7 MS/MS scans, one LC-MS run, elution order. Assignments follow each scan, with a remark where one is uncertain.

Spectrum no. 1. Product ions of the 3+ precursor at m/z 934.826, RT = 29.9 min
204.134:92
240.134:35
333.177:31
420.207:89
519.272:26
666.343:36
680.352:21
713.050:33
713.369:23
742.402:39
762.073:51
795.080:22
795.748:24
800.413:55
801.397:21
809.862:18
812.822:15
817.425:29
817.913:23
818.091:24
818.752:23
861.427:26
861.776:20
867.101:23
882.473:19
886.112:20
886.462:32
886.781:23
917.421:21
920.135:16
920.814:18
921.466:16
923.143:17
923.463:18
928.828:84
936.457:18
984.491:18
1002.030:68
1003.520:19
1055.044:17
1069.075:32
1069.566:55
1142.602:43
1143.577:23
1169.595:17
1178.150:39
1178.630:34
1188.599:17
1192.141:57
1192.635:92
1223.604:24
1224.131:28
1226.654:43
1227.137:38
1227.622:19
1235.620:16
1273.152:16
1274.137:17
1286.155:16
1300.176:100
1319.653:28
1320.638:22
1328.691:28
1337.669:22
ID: GTVVAEKDRPHEGTRPVHAVFVSEGK
Estimated probability: 0.90
Cleavages seen: 10 of 25 | From protein: Coronin-1A (Coro1a, O89053)
Fragment annotation:
204.134:92 <y2>
240.134:35 <b3-H2O>
333.177:31 <y3>
420.207:89 <y4>
519.272:26 <y5>
666.343:36 <y6>
680.352:21 <none>
713.050:33 <none>
713.369:23 <none>
742.402:39 <y14²⁺>
762.073:51 <none>
795.080:22 <none>
795.748:24 <none>
800.413:55 <b8>
801.397:21 <none>
809.862:18 <none>
812.822:15 <none>
817.425:29 <b15²⁺>
817.913:23 <none>
818.091:24 <none>
818.752:23 <none>
861.427:26 <none>
861.776:20 <none>
867.101:23 <none>
882.473:19 <none>
886.112:20 <none>
886.462:32 <none>
886.781:23 <none>
917.421:21 <none>
920.135:16 <none>
920.814:18 <none>
921.466:16 <none>
923.143:17 <none>
923.463:18 <none>
928.828:84 <prec-H2O³⁺>
936.457:18 <none>
984.491:18 <none>
1002.030:68 <y18²⁺>
1003.520:19 <none>
1055.044:17 <none>
1069.075:32 <b20²⁺>
1069.566:55 <none>
1142.602:43 <b21²⁺>
1143.577:23 <none>
1169.595:17 <none>
1178.150:39 <none>
1178.630:34 <none>
1188.599:17 <none>
1192.141:57 <b22²⁺>
1192.635:92 <b22²⁺ 13C>
1223.604:24 <none>
1224.131:28 <none>
1226.654:43 <b23-H2O²⁺>
1227.137:38 <b23-NH3²⁺>
1227.622:19 <none>
1235.620:16 <none>
1273.152:16 <y23²⁺>
1274.137:17 <none>
1286.155:16 <none>
1300.176:100 <b24²⁺>
1319.653:28 <b12>
1320.638:22 <none>
1328.691:28 <b25²⁺>
1337.669:22 <none>

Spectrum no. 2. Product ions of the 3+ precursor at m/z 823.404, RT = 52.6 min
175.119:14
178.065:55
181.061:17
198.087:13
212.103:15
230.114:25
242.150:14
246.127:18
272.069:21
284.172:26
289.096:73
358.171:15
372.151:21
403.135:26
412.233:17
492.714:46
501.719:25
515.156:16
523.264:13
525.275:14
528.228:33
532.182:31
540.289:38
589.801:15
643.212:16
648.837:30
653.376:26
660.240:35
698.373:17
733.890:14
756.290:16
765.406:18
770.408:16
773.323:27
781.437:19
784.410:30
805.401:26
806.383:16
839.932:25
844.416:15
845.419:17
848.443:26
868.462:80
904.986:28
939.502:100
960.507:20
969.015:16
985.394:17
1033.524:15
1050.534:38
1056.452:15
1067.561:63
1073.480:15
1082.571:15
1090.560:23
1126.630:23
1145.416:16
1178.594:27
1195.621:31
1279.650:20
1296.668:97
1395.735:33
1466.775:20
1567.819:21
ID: C[+57.0215]QNEQLQTAVTQQASQIQQHK
Estimated probability: 0.99
Cleavages seen: 18 of 20 | From protein: General vesicular transport factor p115 (Uso1, Q9Z1Z0)
Fragment annotation:
175.119:14 <none>
178.065:55 <none>
181.061:17 <none>
198.087:13 <none>
212.103:15 <int. QT-H2O>
230.114:25 <int. QT>
242.150:14 <int. QL>
246.127:18 <none>
272.069:21 <b2-NH3>
284.172:26 <y2>
289.096:73 <b2>
358.171:15 <int. TQQ>
372.151:21 <int. QNE>
403.135:26 <b3>
412.233:17 <y3>
492.714:46 <none>
501.719:25 <none>
515.156:16 <b4-NH3>
523.264:13 <y4-NH3>
525.275:14 <y9-H2O²⁺>
528.228:33 <none>
532.182:31 <b4>
540.289:38 <y4>
589.801:15 <y10-NH3²⁺>
643.212:16 <b5-NH3>
648.837:30 <y11²⁺>
653.376:26 <y5>
660.240:35 <b5>
698.373:17 <y12²⁺>
733.890:14 <y13²⁺>
756.290:16 <none>
765.406:18 <none>
770.408:16 <none>
773.323:27 <b6>
781.437:19 <y6>
784.410:30 <y14²⁺>
805.401:26 <none>
806.383:16 <none>
839.932:25 <y15-NH3²⁺>
844.416:15 <none>
845.419:17 <none>
848.443:26 <y15²⁺>
868.462:80 <y7>
904.986:28 <y16²⁺>
939.502:100 <y8>
960.507:20 <y17-NH3²⁺>
969.015:16 <y17²⁺>
985.394:17 <none>
1033.524:15 <none>
1050.534:38 <y9-NH3>
1056.452:15 <b9-NH3>
1067.561:63 <y9>
1073.480:15 <b9>
1082.571:15 <none>
1090.560:23 <y19²⁺>
1126.630:23 <none>
1145.416:16 <none>
1178.594:27 <y10-NH3>
1195.621:31 <y10>
1279.650:20 <y11-NH3>
1296.668:97 <y11>
1395.735:33 <y12>
1466.775:20 <y13>
1567.819:21 <y14>

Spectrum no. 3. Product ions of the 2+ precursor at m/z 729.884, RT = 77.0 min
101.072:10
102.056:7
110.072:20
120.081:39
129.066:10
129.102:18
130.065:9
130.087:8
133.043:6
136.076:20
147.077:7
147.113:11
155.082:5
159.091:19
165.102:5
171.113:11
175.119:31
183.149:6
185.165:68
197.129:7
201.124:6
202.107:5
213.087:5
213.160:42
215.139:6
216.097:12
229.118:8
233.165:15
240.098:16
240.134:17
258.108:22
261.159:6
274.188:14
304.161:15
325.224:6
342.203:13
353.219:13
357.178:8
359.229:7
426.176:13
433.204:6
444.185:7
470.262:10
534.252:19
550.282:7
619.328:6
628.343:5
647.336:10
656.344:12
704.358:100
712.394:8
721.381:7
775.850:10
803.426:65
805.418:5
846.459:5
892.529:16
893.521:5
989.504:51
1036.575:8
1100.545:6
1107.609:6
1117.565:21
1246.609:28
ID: LVEQWVGLTEER
Estimated probability: 0.99
Cleavages seen: 10 of 11 | From protein: Kinesin-like protein KIF13A (Kif13a, Q9EQW7)
Fragment annotation:
101.072:10 <imm. Q>
102.056:7 <imm. E>
110.072:20 <none>
120.081:39 <none>
129.066:10 <none>
129.102:18 <none>
130.065:9 <none>
130.087:8 <none>
133.043:6 <none>
136.076:20 <none>
147.077:7 <none>
147.113:11 <none>
155.082:5 <none>
159.091:19 <imm. W>
165.102:5 <none>
171.113:11 <int. GL>
175.119:31 <y1>
183.149:6 <none>
185.165:68 <a2>
197.129:7 <int. LT-H2O>
201.124:6 <int. VE-CO>
202.107:5 <none>
213.087:5 <none>
213.160:42 <b2>
215.139:6 <int. LT>
216.097:12 <none>
229.118:8 <int. VE>
233.165:15 <none>
240.098:16 <int. EQ-H2O>
240.134:17 <none>
258.108:22 <int. EQ>
261.159:6 <none>
274.188:14 <none>
304.161:15 <y2>
325.224:6 <none>
342.203:13 <b3>
353.219:13 <none>
357.178:8 <int. VEQ>
359.229:7 <none>
426.176:13 <int. EQW-H2O>
433.204:6 <y3>
444.185:7 <int. EQW>
470.262:10 <b4>
534.252:19 <y4>
550.282:7 <y9-H2O²⁺>
619.328:6 <none>
628.343:5 <a5>
647.336:10 <y5>
656.344:12 <b5>
704.358:100 <y6>
712.394:8 <none>
721.381:7 <none>
775.850:10 <none>
803.426:65 <y7>
805.418:5 <none>
846.459:5 <none>
892.529:16 <none>
893.521:5 <none>
989.504:51 <y8>
1036.575:8 <none>
1100.545:6 <y9-NH3>
1107.609:6 <none>
1117.565:21 <y9>
1246.609:28 <y10>

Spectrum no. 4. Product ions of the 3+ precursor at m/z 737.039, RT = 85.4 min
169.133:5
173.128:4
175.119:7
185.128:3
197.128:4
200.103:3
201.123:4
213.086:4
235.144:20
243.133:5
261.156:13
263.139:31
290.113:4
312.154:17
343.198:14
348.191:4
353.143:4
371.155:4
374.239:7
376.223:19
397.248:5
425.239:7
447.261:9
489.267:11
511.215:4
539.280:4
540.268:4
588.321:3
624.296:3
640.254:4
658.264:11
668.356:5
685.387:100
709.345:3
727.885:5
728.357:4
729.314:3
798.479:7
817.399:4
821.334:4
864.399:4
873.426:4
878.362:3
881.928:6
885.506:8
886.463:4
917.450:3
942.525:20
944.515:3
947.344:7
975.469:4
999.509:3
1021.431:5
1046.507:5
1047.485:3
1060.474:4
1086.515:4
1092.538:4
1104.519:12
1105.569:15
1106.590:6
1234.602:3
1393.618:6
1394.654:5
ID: VYLAPDGTSAEYGSIPVDINK
Estimated probability: 0.99
Cleavages seen: 12 of 20
Fragment annotation:
169.133:5 <int. PV-CO>
173.128:4 <int. SI-CO>
175.119:7 <none>
185.128:3 <int. LA>
197.128:4 <int. PV>
200.103:3 <none>
201.123:4 <int. SI>
213.086:4 <int. PD>
235.144:20 <a2>
243.133:5 <none>
261.156:13 <y2>
263.139:31 <b2>
290.113:4 <none>
312.154:17 <int. PVD>
343.198:14 <y6²⁺>
348.191:4 <int. YLA>
353.143:4 <none>
371.155:4 <int. PDGT>
374.239:7 <y3>
376.223:19 <b3>
397.248:5 <int. SIPV>
425.239:7 <int. IPVD>
447.261:9 <b4>
489.267:11 <y4>
511.215:4 <none>
539.280:4 <int. PVDIN>
540.268:4 <none>
588.321:3 <none>
624.296:3 <none>
640.254:4 <none>
658.264:11 <none>
668.356:5 <y6-NH3>
685.387:100 <y6>
709.345:3 <none>
727.885:5 <none>
728.357:4 <none>
729.314:3 <none>
798.479:7 <y7>
817.399:4 <none>
821.334:4 <none>
864.399:4 <none>
873.426:4 <none>
878.362:3 <none>
881.928:6 <y17²⁺>
885.506:8 <y8>
886.463:4 <none>
917.450:3 <y18²⁺>
942.525:20 <y9>
944.515:3 <none>
947.344:7 <none>
975.469:4 <b10>
999.509:3 <none>
1021.431:5 <none>
1046.507:5 <y20-H2O²⁺>
1047.485:3 <none>
1060.474:4 <none>
1086.515:4 <b11-H2O>
1092.538:4 <none>
1104.519:12 <b11>
1105.569:15 <none>
1106.590:6 <none>
1234.602:3 <none>
1393.618:6 <b14-H2O>
1394.654:5 <none>

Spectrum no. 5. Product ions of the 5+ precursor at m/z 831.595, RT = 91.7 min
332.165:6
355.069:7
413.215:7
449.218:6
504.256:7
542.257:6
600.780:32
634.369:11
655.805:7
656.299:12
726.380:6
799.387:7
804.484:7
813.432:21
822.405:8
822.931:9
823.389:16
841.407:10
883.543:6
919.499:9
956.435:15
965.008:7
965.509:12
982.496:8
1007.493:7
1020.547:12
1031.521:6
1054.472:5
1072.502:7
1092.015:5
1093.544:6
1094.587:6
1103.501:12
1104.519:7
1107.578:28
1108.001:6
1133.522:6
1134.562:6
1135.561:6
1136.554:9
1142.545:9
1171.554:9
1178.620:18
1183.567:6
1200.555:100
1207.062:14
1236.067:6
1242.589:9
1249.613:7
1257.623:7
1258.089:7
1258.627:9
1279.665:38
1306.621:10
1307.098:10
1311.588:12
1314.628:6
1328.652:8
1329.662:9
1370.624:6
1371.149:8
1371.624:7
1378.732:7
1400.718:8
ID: LTAAQALAHPFFEPFRDPEEETEAQQPFDDALEHEK
Estimated probability: 0.90
Cleavages seen: 9 of 35 | From protein: Mitogen-activated protein kinase 13 (Mapk13, Q9Z1B7)
Fragment annotation:
332.165:6 <none>
355.069:7 <none>
413.215:7 <y3>
449.218:6 <none>
504.256:7 <none>
542.257:6 <y4>
600.780:32 <y10²⁺>
634.369:11 <none>
655.805:7 <y11-H2O²⁺>
656.299:12 <y11-NH3²⁺>
726.380:6 <y6>
799.387:7 <none>
804.484:7 <none>
813.432:21 <none>
822.405:8 <none>
822.931:9 <none>
823.389:16 <y7-H2O>
841.407:10 <y7>
883.543:6 <none>
919.499:9 <none>
956.435:15 <y8>
965.008:7 <none>
965.509:12 <none>
982.496:8 <none>
1007.493:7 <none>
1020.547:12 <none>
1031.521:6 <none>
1054.472:5 <none>
1072.502:7 <none>
1092.015:5 <none>
1093.544:6 <none>
1094.587:6 <none>
1103.501:12 <y9>
1104.519:7 <none>
1107.578:28 <none>
1108.001:6 <none>
1133.522:6 <none>
1134.562:6 <b20²⁺>
1135.561:6 <none>
1136.554:9 <none>
1142.545:9 <none>
1171.554:9 <none>
1178.620:18 <none>
1183.567:6 <none>
1200.555:100 <y10>
1207.062:14 <none>
1236.067:6 <none>
1242.589:9 <none>
1249.613:7 <b22²⁺>
1257.623:7 <none>
1258.089:7 <none>
1258.627:9 <none>
1279.665:38 <none>
1306.621:10 <none>
1307.098:10 <none>
1311.588:12 <y11-NH3>
1314.628:6 <none>
1328.652:8 <none>
1329.662:9 <none>
1370.624:6 <none>
1371.149:8 <none>
1371.624:7 <none>
1378.732:7 <none>
1400.718:8 <none>

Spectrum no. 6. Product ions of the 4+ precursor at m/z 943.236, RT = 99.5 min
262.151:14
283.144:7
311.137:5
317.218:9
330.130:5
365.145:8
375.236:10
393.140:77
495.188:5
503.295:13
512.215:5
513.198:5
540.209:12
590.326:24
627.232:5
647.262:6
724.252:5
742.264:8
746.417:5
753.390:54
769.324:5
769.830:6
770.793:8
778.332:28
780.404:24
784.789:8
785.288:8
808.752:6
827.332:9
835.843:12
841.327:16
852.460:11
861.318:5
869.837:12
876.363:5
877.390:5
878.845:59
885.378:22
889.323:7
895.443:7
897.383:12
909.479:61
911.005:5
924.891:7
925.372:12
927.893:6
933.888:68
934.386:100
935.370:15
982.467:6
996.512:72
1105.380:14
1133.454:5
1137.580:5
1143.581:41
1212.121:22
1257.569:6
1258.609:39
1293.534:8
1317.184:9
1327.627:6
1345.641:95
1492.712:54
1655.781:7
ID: IEPAQAVAEVEPLPEDYYTRPVNLTEVTTLQQR
Estimated probability: 0.60
Fragment annotation:
262.151:14 <none>
283.144:7 <none>
311.137:5 <none>
317.218:9 <none>
330.130:5 <none>
365.145:8 <none>
375.236:10 <none>
393.140:77 <none>
495.188:5 <none>
503.295:13 <none>
512.215:5 <none>
513.198:5 <none>
540.209:12 <none>
590.326:24 <none>
627.232:5 <none>
647.262:6 <none>
724.252:5 <none>
742.264:8 <none>
746.417:5 <y6>
753.390:54 <none>
769.324:5 <none>
769.830:6 <none>
770.793:8 <none>
778.332:28 <none>
780.404:24 <none>
784.789:8 <none>
785.288:8 <none>
808.752:6 <none>
827.332:9 <none>
835.843:12 <none>
841.327:16 <none>
852.460:11 <none>
861.318:5 <none>
869.837:12 <none>
876.363:5 <none>
877.390:5 <none>
878.845:59 <none>
885.378:22 <none>
889.323:7 <none>
895.443:7 <none>
897.383:12 <none>
909.479:61 <none>
911.005:5 <none>
924.891:7 <none>
925.372:12 <none>
927.893:6 <none>
933.888:68 <none>
934.386:100 <none>
935.370:15 <none>
982.467:6 <none>
996.512:72 <none>
1105.380:14 <none>
1133.454:5 <none>
1137.580:5 <b11>
1143.581:41 <none>
1212.121:22 <y20²⁺>
1257.569:6 <none>
1258.609:39 <none>
1293.534:8 <none>
1317.184:9 <y22²⁺>
1327.627:6 <none>
1345.641:95 <none>
1492.712:54 <none>
1655.781:7 <none>

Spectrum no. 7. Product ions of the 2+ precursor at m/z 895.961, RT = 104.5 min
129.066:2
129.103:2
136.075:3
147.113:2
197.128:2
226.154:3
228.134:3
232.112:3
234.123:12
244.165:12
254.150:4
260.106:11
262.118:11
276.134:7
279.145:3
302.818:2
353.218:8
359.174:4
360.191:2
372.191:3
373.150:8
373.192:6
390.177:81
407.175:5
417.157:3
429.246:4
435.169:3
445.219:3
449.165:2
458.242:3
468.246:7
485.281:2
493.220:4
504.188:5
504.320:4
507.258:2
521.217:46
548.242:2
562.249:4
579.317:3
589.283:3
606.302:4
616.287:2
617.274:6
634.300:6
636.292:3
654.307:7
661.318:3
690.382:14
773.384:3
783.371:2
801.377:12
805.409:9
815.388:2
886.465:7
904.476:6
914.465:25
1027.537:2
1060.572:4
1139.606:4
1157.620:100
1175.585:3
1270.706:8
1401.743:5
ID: NFQMIPGVVDGEFLPK
Estimated probability: 0.99
Cleavages seen: 11 of 15 | From protein: Carboxylic ester hydrolase (Ces2g, E9PV38)
Fragment annotation:
129.066:2 <none>
129.103:2 <y1-H2O>
136.075:3 <none>
147.113:2 <y1>
197.128:2 <none>
226.154:3 <y2-H2O>
228.134:3 <none>
232.112:3 <int. QM-CO>
234.123:12 <a2>
244.165:12 <y2>
254.150:4 <int. PGV>
260.106:11 <int. QM>
262.118:11 <b2>
276.134:7 <int. FQ>
279.145:3 <none>
302.818:2 <none>
353.218:8 <int. PGVV>
359.174:4 <none>
360.191:2 <none>
372.191:3 <none>
373.150:8 <b3-NH3>
373.192:6 <int. QMI>
390.177:81 <b3>
407.175:5 <int. FQM>
417.157:3 <none>
429.246:4 <none>
435.169:3 <none>
445.219:3 <none>
449.165:2 <int. DGEF>
458.242:3 <none>
468.246:7 <int. PGVVD>
485.281:2 <none>
493.220:4 <a4>
504.188:5 <b4-NH3>
504.320:4 <y4>
507.258:2 <none>
521.217:46 <b4>
548.242:2 <none>
562.249:4 <none>
579.317:3 <y11²⁺>
589.283:3 <none>
606.302:4 <none>
616.287:2 <b5-H2O>
617.274:6 <b5-NH3>
634.300:6 <b5>
636.292:3 <none>
654.307:7 <none>
661.318:3 <none>
690.382:14 <y6>
773.384:3 <none>
783.371:2 <none>
801.377:12 <none>
805.409:9 <y7>
815.388:2 <none>
886.465:7 <y8-H2O>
904.476:6 <y8>
914.465:25 <none>
1027.537:2 <none>
1060.572:4 <y10>
1139.606:4 <y11-H2O>
1157.620:100 <y11>
1175.585:3 <none>
1270.706:8 <y12>
1401.743:5 <y13>

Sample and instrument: Species sampled: Mus musculus. Recorded for this sample: strain: C57BL/6; material: jejunum enterocytes. The protease used was trypsin. Dissociation method: HCD.